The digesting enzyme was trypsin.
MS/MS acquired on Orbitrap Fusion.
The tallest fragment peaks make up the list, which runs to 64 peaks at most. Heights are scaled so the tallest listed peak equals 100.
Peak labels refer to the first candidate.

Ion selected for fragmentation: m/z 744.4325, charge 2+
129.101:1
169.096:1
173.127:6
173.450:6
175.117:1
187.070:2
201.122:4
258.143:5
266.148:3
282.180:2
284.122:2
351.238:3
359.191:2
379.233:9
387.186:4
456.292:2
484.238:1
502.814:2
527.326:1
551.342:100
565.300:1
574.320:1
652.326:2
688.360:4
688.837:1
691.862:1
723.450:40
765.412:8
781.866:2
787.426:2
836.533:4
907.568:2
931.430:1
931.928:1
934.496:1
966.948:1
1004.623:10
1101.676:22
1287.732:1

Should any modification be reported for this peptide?
No.

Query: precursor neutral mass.
First m/z − 1.00728, then × 2: 1486.850 Da.

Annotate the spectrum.
551.342,y11++
723.450,y7
1101.676,y11
1004.623,y10
379.233,internal-PPAI
765.412,b8
173.127,a2
258.143,b3
201.122,b2
387.186,b4
836.533,y8
266.148,internal-PPA
456.292,y4
187.070,internal-GE
359.191,a4
907.568,y9
282.180,internal-PAI
652.326,b7
284.122,internal-GEP
502.814,y10++
175.117,y1
527.326,y5
1287.732,y13
169.096,internal-PA
484.238,b5

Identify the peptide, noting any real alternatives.
SLGEPPAIPVAPAIR
Est. probability: 0.99

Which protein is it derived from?
Molybdopterin-dependent oxidoreductase (GPL26_04330, A0A3E2VME8, Enterocloster citroniae), residues 763 to 777; the same sequence is also encoded elsewhere (other genes: 3).

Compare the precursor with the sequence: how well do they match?
The expected m/z is 744.4327, making the error -0.2 ppm.